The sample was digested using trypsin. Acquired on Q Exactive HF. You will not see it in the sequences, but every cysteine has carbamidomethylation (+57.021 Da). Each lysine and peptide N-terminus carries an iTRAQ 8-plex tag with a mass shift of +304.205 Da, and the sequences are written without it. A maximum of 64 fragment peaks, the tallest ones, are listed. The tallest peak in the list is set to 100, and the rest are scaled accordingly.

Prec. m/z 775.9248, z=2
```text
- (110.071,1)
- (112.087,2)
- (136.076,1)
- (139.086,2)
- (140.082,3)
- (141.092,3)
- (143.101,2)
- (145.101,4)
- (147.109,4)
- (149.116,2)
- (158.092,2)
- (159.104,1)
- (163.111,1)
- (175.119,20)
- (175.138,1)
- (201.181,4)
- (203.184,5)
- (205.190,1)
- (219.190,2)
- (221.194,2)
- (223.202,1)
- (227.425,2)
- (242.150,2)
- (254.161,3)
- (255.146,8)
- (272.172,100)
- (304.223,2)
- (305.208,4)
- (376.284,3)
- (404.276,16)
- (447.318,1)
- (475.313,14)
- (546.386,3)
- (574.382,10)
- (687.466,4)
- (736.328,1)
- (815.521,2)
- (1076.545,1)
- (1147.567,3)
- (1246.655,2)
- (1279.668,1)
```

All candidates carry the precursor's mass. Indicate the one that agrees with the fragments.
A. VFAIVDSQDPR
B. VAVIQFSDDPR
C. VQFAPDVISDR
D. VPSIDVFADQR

Which one? B, VAVIQFSDDPR. Matched b and y fragment ions: 5 for A, 11 for B, 3 for C and 3 for D.

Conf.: confident
Fragment matches: 112.087 imm. R-NH3, 158.092 y1-NH3, 175.119 y1, 242.150 int(IQ), 254.161 y2-H2O, 255.146 y2-NH3, 272.172 y2, 376.284 a1, 404.276 b1, 447.318 a2, 475.313 b2, 546.386 a3, 574.382 b3, 687.466 b4, 736.328 y6, 815.521 b5, 1076.545 y9, 1147.567 y10, 1279.668 b9